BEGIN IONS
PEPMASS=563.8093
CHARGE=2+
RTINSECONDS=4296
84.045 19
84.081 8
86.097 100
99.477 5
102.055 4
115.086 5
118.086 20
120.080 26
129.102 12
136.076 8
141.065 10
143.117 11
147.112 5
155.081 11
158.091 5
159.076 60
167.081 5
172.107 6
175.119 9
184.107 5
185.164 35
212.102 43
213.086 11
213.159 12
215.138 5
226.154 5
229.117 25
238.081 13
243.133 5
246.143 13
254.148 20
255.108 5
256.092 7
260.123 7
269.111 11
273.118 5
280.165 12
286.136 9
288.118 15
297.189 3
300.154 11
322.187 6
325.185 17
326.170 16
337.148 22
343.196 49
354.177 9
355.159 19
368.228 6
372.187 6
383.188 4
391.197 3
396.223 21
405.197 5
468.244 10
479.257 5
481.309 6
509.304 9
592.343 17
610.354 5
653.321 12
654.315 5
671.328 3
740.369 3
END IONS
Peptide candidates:
  (cam)-QSVLEGIPNL - likely, 65%
Neutral mass: 1125.604 Da
Fragment matches: immonium L/I = 86.097 | y3 = 343.196 | y2-NH3 = 229.117 | immonium E-H2O = 84.045 | b3-NH3 = 355.159 | y3-H2O = 325.185 | y3-NH3 = 326.170 | y2 = 246.143 | b6-H2O = 653.321 | LEG internal = 300.154 | b4-NH3 = 468.244 | b3-H2O = 354.177 | b2-NH3 = 256.092 | b3 = 372.187 | b2 = 273.118 | b2-H2O = 255.108 | a1 = 158.091 | b6-NH3 = 654.315 | immonium E = 102.055 | b6 = 671.328

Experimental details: Organism of origin: Phaeodactylum tricornutum. Recorded for this sample: material: cells. The protease here was trypsin. The mass spectrometer was Q Exactive Plus.